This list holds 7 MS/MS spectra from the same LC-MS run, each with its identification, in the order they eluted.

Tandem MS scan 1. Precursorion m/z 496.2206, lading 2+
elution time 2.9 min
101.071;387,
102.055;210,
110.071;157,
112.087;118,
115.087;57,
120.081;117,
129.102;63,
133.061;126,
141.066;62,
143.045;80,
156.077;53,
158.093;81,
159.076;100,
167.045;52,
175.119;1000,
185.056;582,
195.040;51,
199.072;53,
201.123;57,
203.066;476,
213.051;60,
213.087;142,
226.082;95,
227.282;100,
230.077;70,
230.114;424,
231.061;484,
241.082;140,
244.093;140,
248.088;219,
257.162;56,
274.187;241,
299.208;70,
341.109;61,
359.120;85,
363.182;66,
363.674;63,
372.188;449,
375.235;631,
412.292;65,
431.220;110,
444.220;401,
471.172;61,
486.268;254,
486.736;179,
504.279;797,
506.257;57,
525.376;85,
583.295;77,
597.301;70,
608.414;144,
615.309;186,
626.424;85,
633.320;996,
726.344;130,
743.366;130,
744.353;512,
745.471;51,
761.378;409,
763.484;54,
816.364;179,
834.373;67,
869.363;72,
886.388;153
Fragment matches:
175.119: y1 +R
274.187: y2 +V
375.235: y3 +T
504.279: y4 +E
633.320: y5 +E
761.378: y6 +Q
231.061: b2 +DD
359.120: b3 +Q
158.093: y1-NH3
257.162: y2-NH3
486.268: y4-H2O
615.309: y5-H2O
743.366: y6-H2O
744.353: y6-NH3
372.188: y6-H2O²⁺
213.051: b2-H2O
341.109: b3-H2O
203.066: a2
201.123: int TV
244.093: int DQ
101.071: immonium Q
102.055: immonium E
112.087: immonium R-NH3
Candidate: DDQEETVR
Conf.: 99%
Lower-ranked matches: none
Modified residues: none | Elemental formula: C38H62N12O19 | Precursor error: +1.2 ppm | Explained intensity: 61% | Cleavages seen: 6 of 7 | Order not fixed by the main ion series: none

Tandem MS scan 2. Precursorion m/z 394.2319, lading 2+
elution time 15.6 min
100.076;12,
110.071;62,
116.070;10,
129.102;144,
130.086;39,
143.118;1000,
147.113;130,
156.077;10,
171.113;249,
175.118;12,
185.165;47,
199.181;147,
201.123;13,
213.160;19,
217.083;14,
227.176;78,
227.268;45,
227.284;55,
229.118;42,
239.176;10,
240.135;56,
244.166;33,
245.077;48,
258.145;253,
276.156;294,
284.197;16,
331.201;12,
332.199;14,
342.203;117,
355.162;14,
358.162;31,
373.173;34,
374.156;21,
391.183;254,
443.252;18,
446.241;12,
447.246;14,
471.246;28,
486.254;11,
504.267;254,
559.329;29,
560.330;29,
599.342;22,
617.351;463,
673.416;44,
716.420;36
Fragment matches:
147.113: y1 +K
276.156: y2 +E
391.183: y3 +D
504.267: y4 +L
617.351: y5 +L
716.420: y6 +V
171.113: b2 +AV
284.197: b3 +L
129.102: y1-H2O
130.086: y1-NH3
258.145: y2-H2O
373.173: y3-H2O
374.156: y3-NH3
486.254: y4-H2O
599.342: y5-H2O
143.118: a2
185.165: int VL-CO
199.181: int LL-CO
201.123: int LD-CO
213.160: int VL
217.083: int DE-CO
227.176: int LL
229.118: int LD
245.077: int DE
342.203: int LLD
358.162: int LDE
471.246: int LLDE
Candidate: AVLLDEK
Conf.: 99%
Lower-ranked matches: none
Modified residues: none | Elemental formula: C35H62N8O12 | Precursor error: +0.7 ppm | Explained intensity: 89% | Cleavages seen: 6 of 6 | Order not fixed by the main ion series: none

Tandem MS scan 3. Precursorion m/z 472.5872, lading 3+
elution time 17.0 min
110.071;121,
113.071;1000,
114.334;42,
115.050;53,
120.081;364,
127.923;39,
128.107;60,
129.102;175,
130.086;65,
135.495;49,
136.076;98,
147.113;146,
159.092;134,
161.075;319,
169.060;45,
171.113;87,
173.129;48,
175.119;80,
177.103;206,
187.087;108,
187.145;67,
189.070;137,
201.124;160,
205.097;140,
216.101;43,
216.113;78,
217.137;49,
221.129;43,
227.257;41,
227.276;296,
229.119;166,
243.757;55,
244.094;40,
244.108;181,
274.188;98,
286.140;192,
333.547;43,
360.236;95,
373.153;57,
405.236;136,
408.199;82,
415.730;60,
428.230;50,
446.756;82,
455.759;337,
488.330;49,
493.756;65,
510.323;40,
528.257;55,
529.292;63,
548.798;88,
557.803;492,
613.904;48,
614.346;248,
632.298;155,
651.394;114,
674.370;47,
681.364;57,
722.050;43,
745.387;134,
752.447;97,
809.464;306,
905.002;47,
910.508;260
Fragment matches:
147.113: y1 +K
360.236: y3 +GR
488.330: y4 +K
651.394: y5 +Y
752.447: y6 +T
809.464: y7 +G
405.236: y7²⁺
910.508: y8 +T
455.759: y8²⁺
529.292: y9²⁺ +F
557.803: y10²⁺ +G
614.346: y11²⁺ +L
189.070: b2 +GM
129.102: y1-H2O
130.086: y1-NH3
446.756: y8-H2O²⁺
548.798: y10-H2O²⁺
161.075: a2
171.113: int LG
177.103: int GF-CO
205.097: int GF
120.081: immonium F
136.076: immonium Y
Candidate: GMLGFTGTYKGRK
Conf.: 99%
Lower-ranked matches: none
Modified residues: none | Elemental formula: C63H102N18O17S | Precursor error: +0.5 ppm | Explained intensity: 49% | Cleavages seen: 10 of 12 | Order not fixed by the main ion series: G1-M2, G11-R12

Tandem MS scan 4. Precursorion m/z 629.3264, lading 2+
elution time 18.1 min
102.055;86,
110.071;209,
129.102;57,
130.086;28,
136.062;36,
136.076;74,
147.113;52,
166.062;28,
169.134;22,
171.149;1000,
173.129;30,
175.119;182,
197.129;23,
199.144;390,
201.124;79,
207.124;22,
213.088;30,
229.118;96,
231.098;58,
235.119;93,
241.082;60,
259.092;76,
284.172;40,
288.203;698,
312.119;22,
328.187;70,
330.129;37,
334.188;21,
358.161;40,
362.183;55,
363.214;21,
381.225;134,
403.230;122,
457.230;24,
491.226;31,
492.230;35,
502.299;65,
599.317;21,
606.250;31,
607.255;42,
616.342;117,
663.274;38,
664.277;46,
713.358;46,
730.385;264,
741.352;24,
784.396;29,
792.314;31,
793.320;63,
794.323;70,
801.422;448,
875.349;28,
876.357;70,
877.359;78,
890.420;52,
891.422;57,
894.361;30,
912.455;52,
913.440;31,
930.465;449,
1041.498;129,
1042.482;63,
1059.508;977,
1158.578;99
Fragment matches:
175.119: y1 +R
288.203: y2 +I
403.230: y3 +D
502.299: y4 +V
616.342: y5 +N
730.385: y6 +N
801.422: y7 +A
930.465: y8 +E
1059.508: y9 +E
1158.578: y10 +V
199.144: b2 +VV
328.187: b3 +E
457.230: b4 +E
599.317: y5-NH3
713.358: y6-NH3
784.396: y7-NH3
912.455: y8-H2O
913.440: y8-NH3
1041.498: y9-H2O
1042.482: y9-NH3
171.149: a2
201.124: int VE-CO
229.118: int VE
231.098: int EE-CO
241.082: int EE-H2O
259.092: int EE
312.119: int EEA-H2O
330.129: int EEA
358.161: int VEE
102.055: immonium E
Candidate: VVEEANNVDIR
Conf.: 99%
Lower-ranked matches: none
Modified residues: none | Elemental formula: C52H88N16O20 | Precursor error: +1.7 ppm | Explained intensity: 77% | Cleavages seen: 10 of 10 | Order not fixed by the main ion series: none

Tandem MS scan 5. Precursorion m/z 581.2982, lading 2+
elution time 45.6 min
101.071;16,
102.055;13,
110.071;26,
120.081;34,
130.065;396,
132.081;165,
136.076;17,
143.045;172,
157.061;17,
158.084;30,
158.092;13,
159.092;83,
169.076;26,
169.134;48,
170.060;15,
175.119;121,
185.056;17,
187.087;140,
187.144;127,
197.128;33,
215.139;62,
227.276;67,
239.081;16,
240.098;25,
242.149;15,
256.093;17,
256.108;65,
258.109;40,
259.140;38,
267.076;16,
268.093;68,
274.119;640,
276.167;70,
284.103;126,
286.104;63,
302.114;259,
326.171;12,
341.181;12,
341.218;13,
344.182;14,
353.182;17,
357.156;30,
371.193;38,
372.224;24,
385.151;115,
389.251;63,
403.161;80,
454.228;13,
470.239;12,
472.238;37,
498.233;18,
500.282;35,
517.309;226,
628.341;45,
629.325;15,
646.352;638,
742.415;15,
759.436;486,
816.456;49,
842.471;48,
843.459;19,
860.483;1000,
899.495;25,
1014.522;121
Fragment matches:
175.119: y1 +R
276.167: y2 +T
389.251: y3 +I
517.309: y4 +Q
646.352: y5 +E
759.436: y6 +I
860.483: y7 +T
302.114: b2 +DW
403.161: b3 +T
158.092: y1-NH3
259.140: y2-NH3
372.224: y3-NH3
500.282: y4-NH3
628.341: y5-H2O
629.325: y5-NH3
742.415: y6-NH3
842.471: y7-H2O
843.459: y7-NH3
284.103: b2-H2O
385.151: b3-H2O
498.233: b4-H2O
274.119: a2
187.144: int TI-CO
197.128: int TI-H2O
215.139: int TI
240.098: int EQ-H2O
242.149: int QI
258.109: int EQ
326.171: int TIE-H2O
344.182: int TIE
353.182: int IEQ-H2O
371.193: int IEQ
472.238: int TIEQ
101.071: immonium Q
102.055: immonium E
159.092: immonium W
Candidate: DWTIEQITR
Conf.: 99%
Lower-ranked matches: none
Modified residues: none | Elemental formula: C51H80N14O17 | Precursor error: -0.6 ppm | Explained intensity: 73% | Cleavages seen: 7 of 8 | Order not fixed by the main ion series: D1-W2

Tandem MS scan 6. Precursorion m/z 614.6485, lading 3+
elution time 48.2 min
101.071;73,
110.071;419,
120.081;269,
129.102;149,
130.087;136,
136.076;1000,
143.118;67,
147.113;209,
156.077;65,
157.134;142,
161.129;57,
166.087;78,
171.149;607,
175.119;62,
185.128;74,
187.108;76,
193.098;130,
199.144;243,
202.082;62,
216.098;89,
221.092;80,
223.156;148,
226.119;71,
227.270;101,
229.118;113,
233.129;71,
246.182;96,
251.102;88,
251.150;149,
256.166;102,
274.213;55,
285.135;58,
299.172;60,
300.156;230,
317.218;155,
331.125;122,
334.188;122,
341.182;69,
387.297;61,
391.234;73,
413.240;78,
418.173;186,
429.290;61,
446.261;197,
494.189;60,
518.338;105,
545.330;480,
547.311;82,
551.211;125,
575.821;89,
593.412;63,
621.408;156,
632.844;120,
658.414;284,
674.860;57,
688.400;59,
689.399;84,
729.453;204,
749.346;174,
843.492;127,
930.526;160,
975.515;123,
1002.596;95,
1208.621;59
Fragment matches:
147.113: y1 +K
246.182: y2 +V
317.218: y3 +A
446.261: y4 +E
545.330: y5 +V
658.414: y6 +I
729.453: y7 +A
843.492: y8 +N
930.526: y9 +S
1208.621: y11 +DY
199.144: b2 +VV
256.166: b3 +G
749.346: b7
129.102: y1-H2O
130.087: y1-NH3
171.149: a2
157.134: int AI-CO
185.128: int AI
193.098: int GY-CO
202.082: int SN
216.098: int SQ
221.092: int GY
229.118: int VE
251.102: int YS
299.172: int NAI
300.156: int VEA
331.125: int SQD
413.240: int AIVE
494.189: int YSQD
101.071: immonium Q
136.076: immonium Y
Candidate: VVGYSQDYSNAIVEAVK
Conf.: 99%
Lower-ranked matches: none
Modified residues: none | Elemental formula: C82H128N20O28 | Precursor error: +1.6 ppm | Explained intensity: 62% | Cleavages seen: 13 of 16 | Order not fixed by the main ion series: Y4-Q6

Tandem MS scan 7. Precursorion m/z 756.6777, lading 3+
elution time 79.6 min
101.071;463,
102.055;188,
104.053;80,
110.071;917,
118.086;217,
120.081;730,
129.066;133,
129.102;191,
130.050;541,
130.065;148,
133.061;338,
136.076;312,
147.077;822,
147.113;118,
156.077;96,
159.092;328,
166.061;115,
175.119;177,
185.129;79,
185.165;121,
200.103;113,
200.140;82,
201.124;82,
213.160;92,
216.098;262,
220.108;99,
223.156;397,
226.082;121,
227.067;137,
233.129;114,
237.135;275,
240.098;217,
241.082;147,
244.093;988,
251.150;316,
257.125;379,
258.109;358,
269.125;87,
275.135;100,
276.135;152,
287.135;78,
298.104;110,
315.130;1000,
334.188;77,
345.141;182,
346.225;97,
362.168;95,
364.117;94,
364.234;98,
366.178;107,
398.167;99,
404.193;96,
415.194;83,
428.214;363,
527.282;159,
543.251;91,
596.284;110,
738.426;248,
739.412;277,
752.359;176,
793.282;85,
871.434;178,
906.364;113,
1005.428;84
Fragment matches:
147.077: y1 +Q
275.135: y2 +Q
362.168: y3 +S
244.093: b2 +DQ
315.130: b3 +A
428.214: b4 +L
527.282: b5 +V
129.066: y1-H2O
130.050: y1-NH3
257.125: y2-H2O
258.109: y2-NH3
345.141: y3-NH3
415.194: y4-H2O
543.251: y5-H2O
226.082: b2-H2O
227.067: b2-NH3
298.104: b3-NH3
216.098: a2
287.135: a3
185.129: int AL
185.165: int LV-CO
200.103: int QA
201.124: int VT
213.160: int LV
276.135: int FQ
364.117: int TDM(ox)
404.193: int FQQ
101.071: immonium Q
102.055: immonium E
104.053: immonium M
120.081: immonium F
159.092: immonium W
Candidate: DQALVTDM(ox)WENLFQQASQQ
Conf.: 90%
Lower-ranked matches: none
Modified residues: oxidation on M8 | Elemental formula: C97H146N26O35S | Precursor error: -2.3 ppm | Explained intensity: 59% | Cleavages seen: 7 of 18 | Order not fixed by the main ion series: D1-Q2, T6-A16

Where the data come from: Digest: trypsin. Precursor fragmentation: HCD.